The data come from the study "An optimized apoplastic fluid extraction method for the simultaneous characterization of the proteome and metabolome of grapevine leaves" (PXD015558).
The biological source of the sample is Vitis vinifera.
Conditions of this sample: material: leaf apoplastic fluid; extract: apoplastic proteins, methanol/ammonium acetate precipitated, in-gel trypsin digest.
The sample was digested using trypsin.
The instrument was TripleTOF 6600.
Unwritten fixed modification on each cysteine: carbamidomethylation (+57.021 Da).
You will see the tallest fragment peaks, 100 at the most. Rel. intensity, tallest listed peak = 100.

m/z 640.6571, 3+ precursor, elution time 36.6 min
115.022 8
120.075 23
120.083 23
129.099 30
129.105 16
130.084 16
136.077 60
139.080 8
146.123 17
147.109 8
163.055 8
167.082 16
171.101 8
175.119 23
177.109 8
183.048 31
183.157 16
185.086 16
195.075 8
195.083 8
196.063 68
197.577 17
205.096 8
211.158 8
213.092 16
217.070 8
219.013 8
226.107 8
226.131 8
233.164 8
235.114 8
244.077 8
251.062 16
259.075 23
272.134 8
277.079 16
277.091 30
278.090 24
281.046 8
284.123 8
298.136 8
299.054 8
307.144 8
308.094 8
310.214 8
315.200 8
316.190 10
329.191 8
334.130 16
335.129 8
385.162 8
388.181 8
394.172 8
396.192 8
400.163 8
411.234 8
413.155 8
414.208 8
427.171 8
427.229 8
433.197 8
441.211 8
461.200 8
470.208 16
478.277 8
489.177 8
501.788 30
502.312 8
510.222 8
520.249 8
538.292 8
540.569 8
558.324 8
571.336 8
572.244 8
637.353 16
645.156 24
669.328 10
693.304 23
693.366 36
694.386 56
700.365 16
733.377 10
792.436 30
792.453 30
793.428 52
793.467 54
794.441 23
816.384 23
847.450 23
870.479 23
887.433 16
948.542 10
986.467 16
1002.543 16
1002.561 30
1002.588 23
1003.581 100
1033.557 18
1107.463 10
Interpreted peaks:
immonium F 120.083
y1-H2O 129.105
y1-NH3 130.084
immonium Y 136.077
y1 147.109
y9-NH3++ 427.229
y5 571.336
b6 669.328
b7 816.384
y9 870.479
b8 887.433
y10 1033.557
ID: KNPEAEFAYGAGNIDPVK
Posterior probability: 0.90
Other contenders: none
Modifications: none; Backbone bonds with an ion: 6 of 17; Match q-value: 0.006; Order not shown by the fragments: K1-E6, G10-N13, I14-V17